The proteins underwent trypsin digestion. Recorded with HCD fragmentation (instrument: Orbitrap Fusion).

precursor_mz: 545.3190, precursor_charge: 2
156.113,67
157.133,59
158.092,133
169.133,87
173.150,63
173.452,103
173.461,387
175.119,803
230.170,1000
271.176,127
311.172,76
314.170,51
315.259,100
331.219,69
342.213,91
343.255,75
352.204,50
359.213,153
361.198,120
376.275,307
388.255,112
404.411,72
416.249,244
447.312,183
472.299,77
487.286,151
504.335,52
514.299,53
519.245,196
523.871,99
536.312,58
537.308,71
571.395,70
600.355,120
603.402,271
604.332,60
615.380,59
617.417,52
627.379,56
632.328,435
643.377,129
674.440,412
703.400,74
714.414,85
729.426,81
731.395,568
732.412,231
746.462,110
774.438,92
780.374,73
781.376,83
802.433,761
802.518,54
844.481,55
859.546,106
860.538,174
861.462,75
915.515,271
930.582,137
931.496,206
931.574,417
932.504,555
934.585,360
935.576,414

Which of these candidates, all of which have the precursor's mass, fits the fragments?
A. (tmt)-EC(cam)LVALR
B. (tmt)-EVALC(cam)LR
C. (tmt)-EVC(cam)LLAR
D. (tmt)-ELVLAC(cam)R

A, sequence (tmt)-EC(cam)LVALR. Matches (b and y ions) = 8 for A, 4 for B, 5 for C and 4 for D.

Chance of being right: 0.95
Peak identities: 158.092 is y1-NH3, 175.119 is y1, 230.170 is cleaved tag, 271.176 is y2-NH3, 331.219 is a1, 342.213 is y3-NH3, 359.213 is b1, 519.245 is b2, 536.312 is precursor-H2O++, 571.395 is y5, 604.332 is a3, 632.328 is b3, 703.400 is a4, 731.395 is b4, 774.438 is a5, 802.433 is b5, 915.515 is b6